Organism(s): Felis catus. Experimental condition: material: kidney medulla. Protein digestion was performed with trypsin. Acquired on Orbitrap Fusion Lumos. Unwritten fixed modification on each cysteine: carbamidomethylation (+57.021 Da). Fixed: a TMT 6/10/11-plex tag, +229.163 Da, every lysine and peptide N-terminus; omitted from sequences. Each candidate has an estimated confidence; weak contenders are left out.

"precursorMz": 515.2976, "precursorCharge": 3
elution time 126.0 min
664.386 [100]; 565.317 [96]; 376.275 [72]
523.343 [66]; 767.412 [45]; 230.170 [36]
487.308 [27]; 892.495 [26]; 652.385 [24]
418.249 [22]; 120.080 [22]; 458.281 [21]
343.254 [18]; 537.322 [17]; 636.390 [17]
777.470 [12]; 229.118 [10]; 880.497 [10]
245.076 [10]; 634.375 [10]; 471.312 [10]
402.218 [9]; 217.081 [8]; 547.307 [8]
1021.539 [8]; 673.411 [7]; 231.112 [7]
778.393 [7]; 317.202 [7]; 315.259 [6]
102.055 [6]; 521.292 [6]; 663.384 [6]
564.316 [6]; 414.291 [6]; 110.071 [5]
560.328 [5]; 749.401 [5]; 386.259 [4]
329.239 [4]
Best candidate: STFVLDEFK - 99%
Mods: only the fixed ones
Error: +0.7 ppm
Matched intensity: 81%
Labelled peaks:
664.386 [100] b4; 565.317 [96] b3; 376.275 [72] y1
523.343 [66] y2; 767.412 [45] y4; 230.170 [36] intact tag
487.308 [27] ?; 892.495 [26] b6; 652.385 [24] y3
418.249 [22] b2; 120.080 [22] F immonium; 458.281 [21] ?
343.254 [18] ?; 537.322 [17] a3; 636.390 [17] a4
777.470 [12] b5; 229.118 [10] LD internal; 880.497 [10] y5
245.076 [10] DE internal; 634.375 [10] y3-H2O; 471.312 [10] ?
402.218 [9] ?; 217.081 [8] DE-CO internal; 547.307 [8] b3-H2O
1021.539 [8] b7; 673.411 [7] ?; 231.112 [7] ?
778.393 [7] ?; 317.202 [7] b1; 315.259 [6] ?
102.055 [6] E immonium; 521.292 [6] ?; 663.384 [6] ?
564.316 [6] ?; 414.291 [6] ?; 110.071 [5] ?
560.328 [5] ?; 749.401 [5] y4-H2O; 386.259 [4] ?
329.239 [4] ?